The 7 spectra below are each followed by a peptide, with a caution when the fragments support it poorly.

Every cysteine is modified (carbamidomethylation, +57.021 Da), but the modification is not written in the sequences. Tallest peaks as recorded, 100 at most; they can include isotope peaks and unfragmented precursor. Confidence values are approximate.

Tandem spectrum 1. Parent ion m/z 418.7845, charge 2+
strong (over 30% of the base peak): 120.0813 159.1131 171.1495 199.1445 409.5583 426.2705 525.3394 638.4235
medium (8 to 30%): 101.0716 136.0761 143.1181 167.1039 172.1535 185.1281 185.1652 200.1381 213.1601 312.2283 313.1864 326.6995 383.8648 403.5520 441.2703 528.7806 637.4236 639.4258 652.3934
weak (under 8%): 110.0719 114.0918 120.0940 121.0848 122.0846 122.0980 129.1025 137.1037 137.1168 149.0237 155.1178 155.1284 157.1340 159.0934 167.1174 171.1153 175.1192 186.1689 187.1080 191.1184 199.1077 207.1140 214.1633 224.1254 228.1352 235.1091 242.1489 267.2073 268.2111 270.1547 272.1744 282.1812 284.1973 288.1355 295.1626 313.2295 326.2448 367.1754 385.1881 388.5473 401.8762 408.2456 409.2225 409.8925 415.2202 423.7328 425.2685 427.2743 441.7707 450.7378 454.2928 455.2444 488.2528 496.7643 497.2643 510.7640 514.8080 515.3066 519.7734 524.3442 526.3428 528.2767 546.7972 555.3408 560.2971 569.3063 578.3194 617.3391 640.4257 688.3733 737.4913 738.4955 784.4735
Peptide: VVLVLAGR[Label:13C(6)15N(4)]
Estimated probability: 99%
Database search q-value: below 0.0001; Protein match: Large ribosomal subunit protein eL27 (RPL27, P61353)
Ions assigned:
185.1281	y1
242.1489	y2
313.1864	y3
426.2705	y4
525.3394	y5
638.4235	y6
737.4913	y7
199.1445	b2
312.2283	b3
167.1174	y1-H2O
171.1495	a2
185.1652	VL-CO internal
213.1601	VL internal
284.1973	VLA internal
326.2448	LVL internal
172.1535	a2 M+1
186.1689	VL-CO internal M+1
214.1633	VL internal M+1
313.2295	b3 M+1
427.2743	y4 M+1
526.3428	y5 M+1
639.4258	y6 M+1
640.4257	y6 M+2
738.4955	y7 M+1

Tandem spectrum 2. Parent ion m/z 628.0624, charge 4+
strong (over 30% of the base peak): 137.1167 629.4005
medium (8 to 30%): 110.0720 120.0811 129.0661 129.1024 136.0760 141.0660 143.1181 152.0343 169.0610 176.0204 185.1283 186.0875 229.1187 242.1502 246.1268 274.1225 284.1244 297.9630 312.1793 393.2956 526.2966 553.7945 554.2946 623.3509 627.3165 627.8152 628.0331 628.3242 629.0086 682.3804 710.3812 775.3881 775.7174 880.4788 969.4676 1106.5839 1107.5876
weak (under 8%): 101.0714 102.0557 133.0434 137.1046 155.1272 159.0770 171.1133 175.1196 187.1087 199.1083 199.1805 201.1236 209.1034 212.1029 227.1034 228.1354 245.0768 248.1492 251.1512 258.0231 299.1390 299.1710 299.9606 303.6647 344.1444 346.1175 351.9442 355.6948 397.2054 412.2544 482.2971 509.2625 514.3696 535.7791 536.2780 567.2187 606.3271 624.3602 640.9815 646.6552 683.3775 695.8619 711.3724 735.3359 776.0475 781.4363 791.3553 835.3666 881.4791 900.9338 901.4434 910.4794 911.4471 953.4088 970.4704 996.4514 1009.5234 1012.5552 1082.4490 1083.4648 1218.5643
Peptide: GQCIIHAENDEK[Label:13C(6)15N(2)]PEGLSPNLNR[Label:13C(6)15N(4)]
Estimated probability: 99%
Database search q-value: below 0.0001; Protein match: Alpha-fetoprotein (AFP, P02771)
Ions assigned:
185.1283	y1
299.1710	y2
412.2544	y3
526.2966	y4
623.3509	y5
312.1793	y5²⁺
710.3812	y6
355.6948	y6²⁺
880.4788	y8
1009.5234	y9
1106.5839	y10
553.7945	y10²⁺
969.4676	y17²⁺
646.6552	y17³⁺
775.3881	y20³⁺
186.0875	b2
346.1175	b3
606.3271	y5-NH3
303.6647	y5-NH3²⁺
169.0610	b2-NH3
835.3666	b15-NH3²⁺
284.1244	PEG internal
397.2054	PEGL internal
101.0714	imm. Q
102.0557	imm. E
110.0720	imm. H
133.0434	imm. C(cam)
554.2946	y10²⁺ M+1
624.3602	y5 M+1
775.7174	y20³⁺ M+1
776.0475	y20³⁺ M+2
881.4791	y8 M+1
1107.5876	y10 M+1

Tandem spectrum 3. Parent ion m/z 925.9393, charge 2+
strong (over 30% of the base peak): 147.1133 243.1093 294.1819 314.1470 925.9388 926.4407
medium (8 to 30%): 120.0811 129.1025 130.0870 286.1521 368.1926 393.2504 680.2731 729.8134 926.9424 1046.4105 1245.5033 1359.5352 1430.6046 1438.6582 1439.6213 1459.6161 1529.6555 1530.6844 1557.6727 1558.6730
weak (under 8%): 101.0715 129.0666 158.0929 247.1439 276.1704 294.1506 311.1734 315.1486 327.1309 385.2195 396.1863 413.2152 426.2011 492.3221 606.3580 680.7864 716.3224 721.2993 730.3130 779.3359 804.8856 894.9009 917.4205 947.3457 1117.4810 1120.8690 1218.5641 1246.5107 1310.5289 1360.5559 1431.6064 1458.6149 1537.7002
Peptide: GANAVGYTNYPDNVVFK + a sodium ion in place of a proton (+21.982 Da) (site open)
Estimated probability: 90%
Protein match: Pyruvate carboxylase, mitochondrial (PC, P11498)
Ions assigned:
147.1133	y1
294.1819	y2
393.2504	y3
492.3221	y4
606.3580	y5
1218.5641	y10
1438.6582	y12
1537.7002	y13
804.8856	y14²⁺
129.0666	b2
243.1093	b3
314.1470	b4
413.2152	b5
1245.5033	b12
1359.5352	b13
1458.6149	b14
1557.6727	b15
129.1025	y1-H2O
130.0870	y1-NH3
276.1704	y2-H2O
396.1863	b5-NH3
716.3224	b8-H2O
101.0715	a2
286.1521	a4
385.2195	a5
917.4205	precursor-NH3²⁺
925.9388	precursor²⁺
247.1439	VF internal
120.0811	imm. F
315.1486	b4 M+1
926.4407	precursor²⁺ M+1
926.9424	precursor²⁺ M+2
1246.5107	b12 M+1
1558.6730	b15 M+1

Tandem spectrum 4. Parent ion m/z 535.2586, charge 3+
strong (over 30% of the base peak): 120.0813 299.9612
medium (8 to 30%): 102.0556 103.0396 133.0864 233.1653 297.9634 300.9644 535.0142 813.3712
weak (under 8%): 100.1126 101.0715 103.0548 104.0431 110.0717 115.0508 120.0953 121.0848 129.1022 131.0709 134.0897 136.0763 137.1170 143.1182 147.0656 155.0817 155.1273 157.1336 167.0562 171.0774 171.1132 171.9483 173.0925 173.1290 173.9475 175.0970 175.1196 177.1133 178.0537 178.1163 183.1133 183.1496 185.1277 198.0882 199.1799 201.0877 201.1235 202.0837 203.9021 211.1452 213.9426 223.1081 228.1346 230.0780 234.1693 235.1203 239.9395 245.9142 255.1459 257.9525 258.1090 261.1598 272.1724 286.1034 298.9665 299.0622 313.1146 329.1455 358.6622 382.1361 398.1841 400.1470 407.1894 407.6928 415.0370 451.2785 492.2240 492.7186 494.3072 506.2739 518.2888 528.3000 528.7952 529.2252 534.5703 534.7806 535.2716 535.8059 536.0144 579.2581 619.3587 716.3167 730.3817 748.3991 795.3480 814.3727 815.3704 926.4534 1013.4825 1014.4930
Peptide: FLNDTSLPHSCFR[Label:13C(6)15N(4)]
Estimated probability: 90%
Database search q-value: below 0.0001; Protein match: Unconventional myosin-Ib (MYO1B, O43795)
Ions assigned:
185.1277	y1
492.2240	y3
579.2581	y4
716.3167	y5
358.6622	y5²⁺
813.3712	y6
407.1894	y6²⁺
926.4534	y7
1013.4825	y8
261.1598	b2
398.1841	y6-H2O²⁺
233.1653	a2
110.0717	imm. H
120.0813	imm. F
121.0848	imm. F M+1
234.1693	a2 M+1
407.6928	y6²⁺ M+1
814.3727	y6 M+1
815.3704	y6 M+2
1014.4930	y8 M+1

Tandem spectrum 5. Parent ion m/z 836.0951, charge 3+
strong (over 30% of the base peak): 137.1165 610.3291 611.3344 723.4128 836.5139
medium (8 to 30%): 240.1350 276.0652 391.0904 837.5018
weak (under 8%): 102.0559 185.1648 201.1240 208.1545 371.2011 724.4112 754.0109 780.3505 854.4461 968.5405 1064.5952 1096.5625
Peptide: AK[Label:13C(6)15N(2)]PYEGSILEADCDILIPAASEK[Label:13C(6)15N(2)]
Estimated probability: 90%
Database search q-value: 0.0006; Protein match: Glutamate dehydrogenase 1, mitochondrial (GLUD1, P00367)
Ions assigned:
371.2011	y3
610.3291	y6
723.4128	y7
1064.5952	y10
208.1545	b2
854.4461	b8
1096.5625	b10
137.1165	y1-H2O
201.1240	SI internal
240.1350	PAA internal
276.0652	DC internal
391.0904	DCD internal
102.0559	imm. E
611.3344	y6 M+1
724.4112	y7 M+1

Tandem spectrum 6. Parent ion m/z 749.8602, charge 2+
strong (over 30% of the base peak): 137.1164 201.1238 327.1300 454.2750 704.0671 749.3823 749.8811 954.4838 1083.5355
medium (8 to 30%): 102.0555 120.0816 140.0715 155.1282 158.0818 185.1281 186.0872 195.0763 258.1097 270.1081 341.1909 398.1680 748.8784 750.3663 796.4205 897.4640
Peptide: ETGGAEGTGDAVLGEK[Label:13C(6)15N(2)]
Estimated probability: 90%
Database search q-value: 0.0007; Protein match: A-kinase anchor protein 1, mitochondrial (AKAP1, Q92667)
Ions assigned:
155.1282	y1
341.1909	y3
454.2750	y4
796.4205	y8
897.4640	y9
954.4838	y10
1083.5355	y11
137.1164	y1-H2O
270.1081	b3-H2O
327.1300	b4-H2O
398.1680	b5-H2O
102.0555	a1
186.0872	GGA internal
258.1097	GAE internal

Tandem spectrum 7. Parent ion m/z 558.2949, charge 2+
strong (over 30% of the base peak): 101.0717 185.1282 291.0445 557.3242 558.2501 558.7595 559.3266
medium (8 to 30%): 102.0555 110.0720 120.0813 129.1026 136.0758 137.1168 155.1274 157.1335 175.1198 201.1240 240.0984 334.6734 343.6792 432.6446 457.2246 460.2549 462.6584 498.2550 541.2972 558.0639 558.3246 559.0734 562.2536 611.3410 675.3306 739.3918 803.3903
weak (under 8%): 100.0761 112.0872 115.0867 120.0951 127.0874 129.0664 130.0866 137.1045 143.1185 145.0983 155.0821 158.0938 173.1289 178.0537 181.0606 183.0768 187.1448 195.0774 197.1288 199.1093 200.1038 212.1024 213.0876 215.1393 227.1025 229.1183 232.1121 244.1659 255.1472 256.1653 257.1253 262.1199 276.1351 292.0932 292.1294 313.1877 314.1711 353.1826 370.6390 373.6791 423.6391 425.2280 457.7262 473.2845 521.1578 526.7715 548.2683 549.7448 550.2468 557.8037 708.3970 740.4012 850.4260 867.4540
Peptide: LAQQIQDGSR
Estimated probability: 55%
Competing matches: LAQQLTM[Oxidation]ER[Label:13C(6)15N(4)] 5%
Ions assigned (top candidate):
175.1198	y1
562.2536	y5
675.3306	y6
803.3903	y7
185.1282	b2
313.1877	b3
158.0938	y1-NH3
457.2246	y8-H2O²⁺
157.1335	a2
101.0717	imm. Q
112.0872	imm. R-NH3
457.7262	y8-H2O²⁺ M+1

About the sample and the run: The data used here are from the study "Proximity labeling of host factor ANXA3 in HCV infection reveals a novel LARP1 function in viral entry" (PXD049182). Sample details: organism: Homo sapiens; hepatitis C virus; strain: Huh7.5; material: cell lysate streptavidin pull-down; extract: biotinylated proteins, streptavidin enrichment, in-gel trypsin digest. The digesting enzyme was trypsin. Instrument: Q Exactive, HCD.